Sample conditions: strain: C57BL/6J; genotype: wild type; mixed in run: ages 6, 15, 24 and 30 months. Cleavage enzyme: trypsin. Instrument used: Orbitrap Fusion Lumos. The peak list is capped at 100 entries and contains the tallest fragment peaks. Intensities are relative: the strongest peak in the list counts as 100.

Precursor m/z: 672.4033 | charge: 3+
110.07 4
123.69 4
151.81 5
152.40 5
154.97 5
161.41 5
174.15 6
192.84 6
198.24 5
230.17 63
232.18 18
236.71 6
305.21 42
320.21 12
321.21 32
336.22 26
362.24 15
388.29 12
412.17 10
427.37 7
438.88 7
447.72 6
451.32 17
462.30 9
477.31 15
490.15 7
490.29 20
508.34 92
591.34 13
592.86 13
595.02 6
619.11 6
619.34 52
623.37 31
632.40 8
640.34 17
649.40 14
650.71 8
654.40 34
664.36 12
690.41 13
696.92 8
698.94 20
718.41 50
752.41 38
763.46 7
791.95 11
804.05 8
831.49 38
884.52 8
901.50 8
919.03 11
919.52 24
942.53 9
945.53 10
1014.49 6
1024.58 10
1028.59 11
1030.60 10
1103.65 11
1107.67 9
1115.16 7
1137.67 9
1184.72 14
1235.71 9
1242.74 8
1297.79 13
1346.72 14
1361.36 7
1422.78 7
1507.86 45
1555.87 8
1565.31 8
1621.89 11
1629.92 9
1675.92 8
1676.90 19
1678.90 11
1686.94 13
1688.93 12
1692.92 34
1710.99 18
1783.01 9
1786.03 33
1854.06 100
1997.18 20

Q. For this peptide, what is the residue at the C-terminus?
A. Residue: lysine (K).

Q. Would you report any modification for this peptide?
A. Yes, specifically a TMTpro tag on the N-terminus, a TMTpro tag on K6 and a TMTpro tag on K10.

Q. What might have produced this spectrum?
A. (tmtpro)-GQEVIK(tmtpro)EDGK(tmtpro), confident, 99%

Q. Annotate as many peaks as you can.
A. 451.32: y1, 508.34: y2, 623.37: y3, 752.41: y4, 1184.72: y5, 592.86: y5++, 1297.79: y6, 649.40: y6++, 698.94: y7++, 763.46: y8++, 362.24: b1, 490.29: b2, 619.34: b3, 718.41: b4, 831.49: b5, 632.40: b6++, 696.92: b7++, 1507.86: b8, 462.30: a2, 591.34: a3, 690.41: a4, 305.21: intact tag

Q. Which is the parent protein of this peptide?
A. Titin (Ttn, A2ASS6), residues 4848 to 4857.

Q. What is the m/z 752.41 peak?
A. mz=752.41; ion=y4; description=the last 4 residues (EDGK), charge 1+

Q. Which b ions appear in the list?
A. b1, b2, b3, b4, b5, b6, b7 and b8.

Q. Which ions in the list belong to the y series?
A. y1, y2, y3, y4, y5, y6, y7 and y8.